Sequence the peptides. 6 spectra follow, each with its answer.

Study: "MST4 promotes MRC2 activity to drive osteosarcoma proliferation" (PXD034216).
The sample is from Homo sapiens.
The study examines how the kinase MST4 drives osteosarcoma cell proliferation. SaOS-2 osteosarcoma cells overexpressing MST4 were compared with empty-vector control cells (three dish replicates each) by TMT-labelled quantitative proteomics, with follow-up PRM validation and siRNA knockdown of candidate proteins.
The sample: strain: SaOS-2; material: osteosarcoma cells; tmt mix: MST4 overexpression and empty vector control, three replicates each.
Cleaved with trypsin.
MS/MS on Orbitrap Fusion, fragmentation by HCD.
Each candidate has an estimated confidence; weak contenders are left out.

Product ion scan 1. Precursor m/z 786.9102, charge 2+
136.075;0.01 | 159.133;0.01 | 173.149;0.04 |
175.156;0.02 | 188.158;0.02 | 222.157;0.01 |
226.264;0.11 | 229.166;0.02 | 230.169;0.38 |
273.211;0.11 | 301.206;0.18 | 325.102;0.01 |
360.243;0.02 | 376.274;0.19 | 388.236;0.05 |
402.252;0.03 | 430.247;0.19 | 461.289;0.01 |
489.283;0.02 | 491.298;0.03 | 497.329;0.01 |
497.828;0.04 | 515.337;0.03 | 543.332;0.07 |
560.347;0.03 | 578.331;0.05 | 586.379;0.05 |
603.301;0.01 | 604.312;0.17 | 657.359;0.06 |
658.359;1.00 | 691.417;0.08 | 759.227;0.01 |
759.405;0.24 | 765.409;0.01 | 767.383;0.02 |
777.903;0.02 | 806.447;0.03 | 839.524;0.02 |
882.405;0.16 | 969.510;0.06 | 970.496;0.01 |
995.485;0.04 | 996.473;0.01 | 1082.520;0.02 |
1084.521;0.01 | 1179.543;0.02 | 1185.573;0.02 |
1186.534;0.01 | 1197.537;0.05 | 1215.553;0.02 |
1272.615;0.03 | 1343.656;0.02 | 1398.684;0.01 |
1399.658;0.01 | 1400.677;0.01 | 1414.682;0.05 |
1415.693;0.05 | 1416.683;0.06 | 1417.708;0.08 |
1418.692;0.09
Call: (tmt)-ASTDYDLSDK(tmt) (confident, 99%)
Calculated mass: 1571.8085 Da
Termini: one end was not made by the enzyme
Peak annotations: {"intact tag": 230.169, "y(1)+": 376.274, "b(1)+": 301.206, "b(4)+": 604.312, "b(6)+": 882.405, "a(1)+": 273.211, "y(4)+": 691.417, "y(6)+": 969.510, "y(3)+": 578.331, "b(9)+": 1197.537, "b(2)+": 388.236, "b(7)+": 995.485, "y(2)+": 491.298, "y(5)+": 806.447, "y(9)+": 1272.615, "b(3)+": 489.283, "a(2)+": 360.243, "y(8)+": 1185.573, "prec-H2O++": 777.903, "b(8)+": 1082.520, "b(9)-H2O+": 1179.543, "b(5)+": 767.383, "y(7)+": 1084.521, "imm Y": 136.075, "a(3)+": 461.289}

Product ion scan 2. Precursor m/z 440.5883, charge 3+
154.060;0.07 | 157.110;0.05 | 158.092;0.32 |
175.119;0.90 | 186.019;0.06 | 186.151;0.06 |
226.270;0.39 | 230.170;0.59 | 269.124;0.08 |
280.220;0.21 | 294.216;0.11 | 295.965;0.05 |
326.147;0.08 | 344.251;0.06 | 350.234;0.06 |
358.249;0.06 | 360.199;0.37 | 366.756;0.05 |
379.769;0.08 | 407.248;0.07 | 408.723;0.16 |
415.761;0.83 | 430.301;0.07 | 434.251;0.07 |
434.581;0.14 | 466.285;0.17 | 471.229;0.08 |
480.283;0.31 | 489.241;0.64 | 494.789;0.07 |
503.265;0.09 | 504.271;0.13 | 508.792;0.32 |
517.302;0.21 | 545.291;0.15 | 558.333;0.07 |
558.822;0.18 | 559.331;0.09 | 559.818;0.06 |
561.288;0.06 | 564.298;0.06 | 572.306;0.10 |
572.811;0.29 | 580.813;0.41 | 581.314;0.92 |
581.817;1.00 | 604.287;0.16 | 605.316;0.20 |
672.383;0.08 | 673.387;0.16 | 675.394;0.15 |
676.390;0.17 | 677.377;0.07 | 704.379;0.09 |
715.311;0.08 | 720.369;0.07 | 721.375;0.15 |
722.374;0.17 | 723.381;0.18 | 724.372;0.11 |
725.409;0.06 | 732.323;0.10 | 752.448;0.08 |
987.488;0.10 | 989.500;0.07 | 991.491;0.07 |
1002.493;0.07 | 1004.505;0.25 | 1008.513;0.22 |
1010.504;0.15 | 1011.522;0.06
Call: (tmt)-K(tmt)QDEGQR as its M+1 isotope (confident, 98%)
Calculated mass: 1317.7407 Da
Peak annotations: {"y(1)+": 175.119, "b(3)++": 415.761, "y(4)+": 489.241, "intact tag": 230.170, "y(3)+": 360.199, "b(5)++": 508.792, "y(1)-NH3+": 158.092, "b(4)++": 480.283, "b(6)++": 572.811, "prec-NH3+++": 434.581, "b(1)++": 294.216, "y(6)+": 732.323, "y(4)-H2O+": 471.229, "y(6)-NH3+": 715.311, "prec-H2O+++": 434.251, "b(3)-NH3++": 407.248, "b(2)++": 358.249, "b(6)-NH3++": 564.298, "y(1)-H2O+": 157.110}

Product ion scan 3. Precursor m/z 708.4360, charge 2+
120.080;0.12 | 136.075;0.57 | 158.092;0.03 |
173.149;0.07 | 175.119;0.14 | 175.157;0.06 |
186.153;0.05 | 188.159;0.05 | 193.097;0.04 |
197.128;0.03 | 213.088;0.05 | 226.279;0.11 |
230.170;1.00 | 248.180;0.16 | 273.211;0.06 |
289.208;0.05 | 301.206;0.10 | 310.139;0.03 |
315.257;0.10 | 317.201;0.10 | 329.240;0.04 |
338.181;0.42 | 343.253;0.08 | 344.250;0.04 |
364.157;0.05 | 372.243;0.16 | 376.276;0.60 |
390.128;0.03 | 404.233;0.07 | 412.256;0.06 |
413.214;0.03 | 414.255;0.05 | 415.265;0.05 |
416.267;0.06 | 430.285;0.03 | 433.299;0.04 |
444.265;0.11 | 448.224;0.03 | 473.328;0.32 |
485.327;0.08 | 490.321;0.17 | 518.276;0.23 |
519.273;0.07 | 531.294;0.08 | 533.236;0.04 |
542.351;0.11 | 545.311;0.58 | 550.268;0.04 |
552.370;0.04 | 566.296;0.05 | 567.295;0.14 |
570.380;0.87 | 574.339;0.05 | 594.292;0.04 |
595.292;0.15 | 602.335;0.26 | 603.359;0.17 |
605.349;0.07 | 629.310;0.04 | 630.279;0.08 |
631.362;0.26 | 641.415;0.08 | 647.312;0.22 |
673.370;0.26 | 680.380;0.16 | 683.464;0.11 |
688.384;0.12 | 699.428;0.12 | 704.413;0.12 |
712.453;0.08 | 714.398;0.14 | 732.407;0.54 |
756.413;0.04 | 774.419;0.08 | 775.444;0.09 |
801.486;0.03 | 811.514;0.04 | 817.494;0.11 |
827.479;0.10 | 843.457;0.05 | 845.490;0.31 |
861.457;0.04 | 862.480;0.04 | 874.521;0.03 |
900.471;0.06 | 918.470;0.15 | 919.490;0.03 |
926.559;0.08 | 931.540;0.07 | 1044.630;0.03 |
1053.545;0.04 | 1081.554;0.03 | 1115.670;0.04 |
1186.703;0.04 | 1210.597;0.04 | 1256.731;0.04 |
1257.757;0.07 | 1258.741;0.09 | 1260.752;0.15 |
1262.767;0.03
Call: (tmt)-AALGVAVDGGK(tmt) (confident, 99%)
Calculated mass: 1414.8550 Da
Termini: one end was not made by the enzyme
Peak annotations: {"intact tag": 230.170, "y(1)+": 376.276, "y(3)+": 490.321, "b(2)+": 372.243, "y(5)+": 704.413, "prec-H2O++": 699.428, "b(4)+": 542.351, "b(1)+": 301.206, "y(6)+": 775.444, "b(8)+": 926.559, "b(3)+": 485.327, "b(5)+": 641.415, "b(6)+": 712.453, "y(8)+": 931.540, "y(4)+": 605.349, "y(2)-NH3+": 416.267, "a(1)+": 273.211, "a(2)+": 344.250, "y(10)+": 1115.670, "y(2)+": 433.299, "b(7)+": 811.514, "y(9)+": 1044.630, "y(7)+": 874.521}

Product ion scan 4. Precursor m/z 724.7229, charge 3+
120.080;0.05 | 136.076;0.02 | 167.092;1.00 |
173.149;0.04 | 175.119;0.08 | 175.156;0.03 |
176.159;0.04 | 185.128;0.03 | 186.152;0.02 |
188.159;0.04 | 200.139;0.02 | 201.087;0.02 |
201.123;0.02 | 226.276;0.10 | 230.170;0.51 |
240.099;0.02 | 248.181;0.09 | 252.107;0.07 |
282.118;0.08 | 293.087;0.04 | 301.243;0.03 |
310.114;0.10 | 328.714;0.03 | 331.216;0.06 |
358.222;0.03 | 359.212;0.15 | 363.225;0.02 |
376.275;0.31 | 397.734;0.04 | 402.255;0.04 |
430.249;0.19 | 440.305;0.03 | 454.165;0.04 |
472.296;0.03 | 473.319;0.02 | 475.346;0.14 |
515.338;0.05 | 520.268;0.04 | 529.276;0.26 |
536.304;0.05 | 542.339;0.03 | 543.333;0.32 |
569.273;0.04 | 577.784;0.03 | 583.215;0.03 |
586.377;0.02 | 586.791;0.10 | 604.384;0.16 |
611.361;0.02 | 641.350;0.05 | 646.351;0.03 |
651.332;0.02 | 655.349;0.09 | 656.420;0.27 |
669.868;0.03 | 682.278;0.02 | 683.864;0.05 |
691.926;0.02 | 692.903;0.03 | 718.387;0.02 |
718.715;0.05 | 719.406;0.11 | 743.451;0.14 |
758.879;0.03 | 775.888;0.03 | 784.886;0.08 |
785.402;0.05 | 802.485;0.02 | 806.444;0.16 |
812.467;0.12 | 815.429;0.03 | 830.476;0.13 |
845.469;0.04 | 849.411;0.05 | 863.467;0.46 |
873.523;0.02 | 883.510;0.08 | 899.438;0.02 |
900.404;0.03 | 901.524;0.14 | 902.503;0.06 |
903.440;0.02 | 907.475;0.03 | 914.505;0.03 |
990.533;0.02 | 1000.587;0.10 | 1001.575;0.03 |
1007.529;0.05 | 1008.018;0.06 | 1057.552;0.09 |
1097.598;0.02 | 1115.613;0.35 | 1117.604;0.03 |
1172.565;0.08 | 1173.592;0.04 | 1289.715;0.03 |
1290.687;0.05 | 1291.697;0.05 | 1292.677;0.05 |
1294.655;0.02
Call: (tmt)-EALLSSAVDH(cam)GSDEVK(tmt) (fairly confident, 90%)
Calculated mass: 2171.1476 Da
Peak annotations: {"intact tag": 230.170, "y(6)+": 863.467, "b(9)+": 1115.613, "b(3)+": 543.333, "y(1)+": 376.275, "b(4)+": 656.420, "y(7)++": 529.276, "b(2)+": 430.249, "y(3)+": 604.384, "y(5)+": 806.444, "b(1)+": 359.212, "b(5)+": 743.451, "y(2)+": 475.346, "b(7)+": 901.524, "b(6)+": 830.476, "b(6)-H2O+": 812.467, "y(4)+": 719.406, "b(8)+": 1000.587, "internal DH(cam)": 310.114, "y(8)++": 586.791, "y(7)+": 1057.552, "b(10)++": 655.349, "internal DH(cam)-CO": 282.118, "y(8)+": 1172.565, "b(13)++": 784.886, "b(7)-H2O+": 883.510, "internal H(cam)G": 252.107, "a(1)+": 331.216, "b(11)++": 683.864, "b(10)-H2O+": 1291.697, "b(14)++": 849.411, "prec-H2O+++": 718.715, "a(3)+": 515.338, "a(2)+": 402.255, "y(7)-H2O++": 520.268, "internal DH(cam)GS": 454.165, "b(13)-H2O++": 775.888, "y(13)++": 815.429, "y(15)++": 907.475, "b(10)-H2O++": 646.351, "y(8)-H2O++": 577.784, "y(12)++": 758.879, "internal AL": 185.128, "a(6)+": 802.485, "y(3)-H2O+": 586.377, "internal LS": 201.123, "b(9)-H2O+": 1097.598, "a(7)+": 873.523}

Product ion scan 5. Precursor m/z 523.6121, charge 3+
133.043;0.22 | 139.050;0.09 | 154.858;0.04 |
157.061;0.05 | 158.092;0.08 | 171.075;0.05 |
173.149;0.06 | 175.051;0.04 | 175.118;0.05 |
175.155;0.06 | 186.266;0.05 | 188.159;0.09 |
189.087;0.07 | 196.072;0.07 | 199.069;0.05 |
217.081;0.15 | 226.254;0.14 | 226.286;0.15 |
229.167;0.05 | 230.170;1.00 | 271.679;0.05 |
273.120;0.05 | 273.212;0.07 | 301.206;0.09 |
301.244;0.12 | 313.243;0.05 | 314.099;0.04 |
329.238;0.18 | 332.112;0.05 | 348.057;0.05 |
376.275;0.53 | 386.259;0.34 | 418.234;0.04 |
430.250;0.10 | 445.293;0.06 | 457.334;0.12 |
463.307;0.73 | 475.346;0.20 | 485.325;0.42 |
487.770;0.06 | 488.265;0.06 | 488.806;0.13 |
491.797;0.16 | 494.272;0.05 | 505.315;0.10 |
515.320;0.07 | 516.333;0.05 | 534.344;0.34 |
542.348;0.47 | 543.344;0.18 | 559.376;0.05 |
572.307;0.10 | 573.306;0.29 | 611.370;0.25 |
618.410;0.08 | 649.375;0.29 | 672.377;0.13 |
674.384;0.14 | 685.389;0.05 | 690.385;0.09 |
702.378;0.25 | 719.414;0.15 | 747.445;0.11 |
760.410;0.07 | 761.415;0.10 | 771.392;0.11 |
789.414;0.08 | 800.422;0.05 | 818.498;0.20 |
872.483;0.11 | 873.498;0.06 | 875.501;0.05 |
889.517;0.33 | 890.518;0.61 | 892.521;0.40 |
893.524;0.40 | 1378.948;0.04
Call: (tmt)-VGVGC(cam)SEDASK(tmt) as its M+2 isotope (confident, 99%)
Calculated mass: 1565.8125 Da
Peak annotations: {"intact tag": 230.170, "y(2)+": 463.307, "y(1)+": 376.275, "b(4)+": 542.348, "b(3)+": 485.325, "b(2)+": 386.259, "y(3)+": 534.344, "y(4)+": 649.375, "b(5)+": 702.378, "imm C(cam)": 133.043, "b(1)+": 329.238, "a(5)+": 674.384, "a(3)+": 457.334, "a(1)+": 301.244, "a(6)+": 761.415, "b(6)+": 789.414, "y(2)-H2O+": 445.293, "y(3)-H2O+": 516.333}

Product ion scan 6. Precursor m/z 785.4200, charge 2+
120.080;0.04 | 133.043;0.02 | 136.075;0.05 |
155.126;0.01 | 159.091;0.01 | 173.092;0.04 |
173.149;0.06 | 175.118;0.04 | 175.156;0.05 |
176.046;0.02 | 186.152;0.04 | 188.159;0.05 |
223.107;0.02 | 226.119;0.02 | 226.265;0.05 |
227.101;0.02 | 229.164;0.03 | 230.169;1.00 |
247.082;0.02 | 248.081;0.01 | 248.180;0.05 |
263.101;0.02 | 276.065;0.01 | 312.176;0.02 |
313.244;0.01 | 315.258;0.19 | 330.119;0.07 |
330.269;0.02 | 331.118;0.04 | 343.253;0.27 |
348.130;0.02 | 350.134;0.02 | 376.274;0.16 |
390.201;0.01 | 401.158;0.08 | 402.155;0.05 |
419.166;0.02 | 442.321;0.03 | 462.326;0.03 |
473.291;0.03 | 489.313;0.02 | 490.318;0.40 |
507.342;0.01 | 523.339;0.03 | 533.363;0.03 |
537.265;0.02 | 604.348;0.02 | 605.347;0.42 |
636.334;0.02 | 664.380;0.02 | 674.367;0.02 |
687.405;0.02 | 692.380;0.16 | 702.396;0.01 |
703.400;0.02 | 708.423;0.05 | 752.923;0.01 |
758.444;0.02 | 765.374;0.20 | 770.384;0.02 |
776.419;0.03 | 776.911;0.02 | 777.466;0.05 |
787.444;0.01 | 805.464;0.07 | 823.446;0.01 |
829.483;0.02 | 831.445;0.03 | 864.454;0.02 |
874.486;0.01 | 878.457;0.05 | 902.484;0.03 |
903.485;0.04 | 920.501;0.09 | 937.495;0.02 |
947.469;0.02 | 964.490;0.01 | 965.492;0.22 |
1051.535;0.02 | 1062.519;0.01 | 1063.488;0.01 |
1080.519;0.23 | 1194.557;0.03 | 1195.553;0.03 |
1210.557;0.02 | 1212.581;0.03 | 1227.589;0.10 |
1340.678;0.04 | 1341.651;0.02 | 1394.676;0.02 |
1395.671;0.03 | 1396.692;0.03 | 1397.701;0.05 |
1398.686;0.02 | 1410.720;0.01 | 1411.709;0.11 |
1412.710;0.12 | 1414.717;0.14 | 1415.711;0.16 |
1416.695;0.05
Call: (tmt)-LFDSIC(cam)N(deam)NK(tmt) (fairly confident, 95%)
Calculated mass: 1568.8274 Da
Peak annotations: {"intact tag": 230.169, "b(3)+": 605.347, "b(2)+": 490.318, "b(1)+": 343.253, "b(7)+": 1080.519, "b(6)+": 965.492, "y(4)+": 765.374, "a(1)+": 315.258, "y(1)+": 376.274, "b(4)+": 692.380, "y(8)+": 1227.589, "b(5)+": 805.464, "y(5)+": 878.457, "a(5)+": 777.466, "imm F": 120.080, "b(8)+ isotope": 1195.553, "prec-H2O++": 776.419, "a(2)+": 462.326, "b(8)+": 1194.557, "y(2)-NH3+": 473.291, "b(4)-H2O+": 674.367, "a(4)+": 664.380, "internal FDS": 350.134, "prec-NH3++": 776.911, "y(8)-NH3+": 1210.557, "imm C(cam)": 133.043, "a(6)+": 937.495, "internal FD": 263.101, "b(7)-NH3+": 1063.488, "internal C(cam)N(deam)": 276.065}